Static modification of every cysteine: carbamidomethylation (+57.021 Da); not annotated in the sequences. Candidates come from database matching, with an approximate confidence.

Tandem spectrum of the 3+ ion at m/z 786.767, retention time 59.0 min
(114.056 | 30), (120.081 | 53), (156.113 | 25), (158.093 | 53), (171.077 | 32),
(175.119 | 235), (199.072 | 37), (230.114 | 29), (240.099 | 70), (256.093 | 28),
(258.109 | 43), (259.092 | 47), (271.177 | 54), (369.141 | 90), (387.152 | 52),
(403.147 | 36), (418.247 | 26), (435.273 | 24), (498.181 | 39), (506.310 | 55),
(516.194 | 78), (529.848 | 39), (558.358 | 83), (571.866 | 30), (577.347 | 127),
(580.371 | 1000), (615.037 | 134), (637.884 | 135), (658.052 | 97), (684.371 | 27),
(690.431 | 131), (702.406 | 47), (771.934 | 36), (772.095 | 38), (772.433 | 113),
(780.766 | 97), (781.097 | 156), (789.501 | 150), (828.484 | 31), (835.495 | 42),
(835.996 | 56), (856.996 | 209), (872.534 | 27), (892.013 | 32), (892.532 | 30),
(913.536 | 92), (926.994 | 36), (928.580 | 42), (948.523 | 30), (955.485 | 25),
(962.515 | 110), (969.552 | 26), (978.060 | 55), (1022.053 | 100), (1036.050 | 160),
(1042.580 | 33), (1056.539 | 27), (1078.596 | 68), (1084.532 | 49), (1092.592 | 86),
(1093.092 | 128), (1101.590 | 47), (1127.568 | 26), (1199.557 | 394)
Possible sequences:
1. [+42.0106]-AGSEELGLREDTLRVLAAFLR [99%]
Monoisotopic mass: 2357.2703 Da; Cleavages seen: 16 of 20; Protein match: Bcl-2-like protein 12 (BCL2L12, Q9HB09)
Fragment annotation: b1 at 114.056; imm(F) at 120.081; y1-NH3 at 158.093; b2 at 171.077; y1 at 175.119; a3 at 230.114; b3-H2O at 240.099; b3 at 258.109; int. EE at 259.092; y2-NH3 at 271.177; b4-H2O at 369.141; b4 at 387.152; int. GSEE at 403.147; y3-NH3 at 418.247; y3 at 435.273; b5-H2O at 498.181; y4 at 506.310; b5 at 516.194; y9++ at 529.848; y5 at 577.347; y10++ at 580.371; y11++ at 637.884; y6 at 690.431; y12++ at 702.406; parent-H2O+++ at 780.766; parent-NH3+++ at 781.097; y7 at 789.501; y14-NH3++ at 828.484; y15-NH3++ at 856.996; y16-NH3++ at 913.536; b17++ at 926.994; y8-NH3 at 928.580; b9 at 955.485; b18++ at 962.515; y17-NH3++ at 978.060; b19++ at 1036.050; y18-NH3++ at 1042.580; a10 at 1056.539; b10 at 1084.532; b20++ at 1092.592; b20++ 13C at 1093.092; b11 at 1199.557

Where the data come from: Sample from Homo sapiens. Proteolytic enzyme: trypsin. Fragmentation mode: HCD.